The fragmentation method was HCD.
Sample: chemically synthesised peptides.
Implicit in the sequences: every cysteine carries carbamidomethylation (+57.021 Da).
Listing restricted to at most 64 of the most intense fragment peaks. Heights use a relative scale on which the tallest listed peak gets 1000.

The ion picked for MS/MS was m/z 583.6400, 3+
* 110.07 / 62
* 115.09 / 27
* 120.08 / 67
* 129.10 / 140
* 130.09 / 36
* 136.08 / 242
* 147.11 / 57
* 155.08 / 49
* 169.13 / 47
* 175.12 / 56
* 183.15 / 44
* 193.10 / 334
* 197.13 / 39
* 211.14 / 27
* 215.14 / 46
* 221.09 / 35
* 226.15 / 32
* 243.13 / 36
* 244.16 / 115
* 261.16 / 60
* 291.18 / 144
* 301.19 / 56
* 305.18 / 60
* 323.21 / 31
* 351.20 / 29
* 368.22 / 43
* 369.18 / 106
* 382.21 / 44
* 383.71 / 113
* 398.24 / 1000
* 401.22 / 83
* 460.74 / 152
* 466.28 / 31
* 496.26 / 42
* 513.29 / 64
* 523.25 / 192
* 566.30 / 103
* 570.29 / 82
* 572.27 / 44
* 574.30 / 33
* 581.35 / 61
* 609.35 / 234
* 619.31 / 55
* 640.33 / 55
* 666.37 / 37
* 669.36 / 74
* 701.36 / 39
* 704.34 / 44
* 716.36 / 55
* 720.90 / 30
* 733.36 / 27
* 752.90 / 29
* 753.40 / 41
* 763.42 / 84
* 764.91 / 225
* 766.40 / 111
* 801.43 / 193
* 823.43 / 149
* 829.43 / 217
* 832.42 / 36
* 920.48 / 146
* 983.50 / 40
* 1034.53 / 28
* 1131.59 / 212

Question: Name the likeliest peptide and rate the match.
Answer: GYPGRQGLPGPVGDPGPK (confidence 0.99)

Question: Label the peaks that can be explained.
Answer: 129.10 is y1-H2O | 130.09 is y1-NH3 | 136.08 is immonium Y | 147.11 is y1 | 155.08 is PG internal | 169.13 is PV-CO internal | 183.15 is LP-CO internal | 193.10 is a2 | 197.13 is PV internal | 211.14 is LP internal | 221.09 is b2 | 226.15 is y2-H2O | 244.16 is y2 | 301.19 is y3 | 351.20 is PGPV internal | 369.18 is PVGD internal | 383.71 is y8(2+) | 398.24 is y4 | 460.74 is y10(2+) | 496.26 is PGRQG internal | 523.25 is PGPVGD internal | 570.29 is y6 | 609.35 is PGRQGL internal | 669.36 is y7 | 764.91 is y16(2+) | 766.40 is y8 | 801.43 is a8 | 823.43 is y9 | 829.43 is b8 | 920.48 is y10 | 983.50 is b10

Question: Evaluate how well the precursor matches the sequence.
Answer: m/z (calc) = 583.6408; error = -1.4 ppm.

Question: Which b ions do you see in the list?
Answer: b2, b8 and b10.

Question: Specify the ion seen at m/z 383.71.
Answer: Peak at m/z 383.71, assigned y8(2+): the last 8 residues (PVGDPGPK), charge 2+.

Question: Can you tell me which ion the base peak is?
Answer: The peak at m/z 398.24 comes from y4, that is, the last 4 residues (PGPK), charge 1+.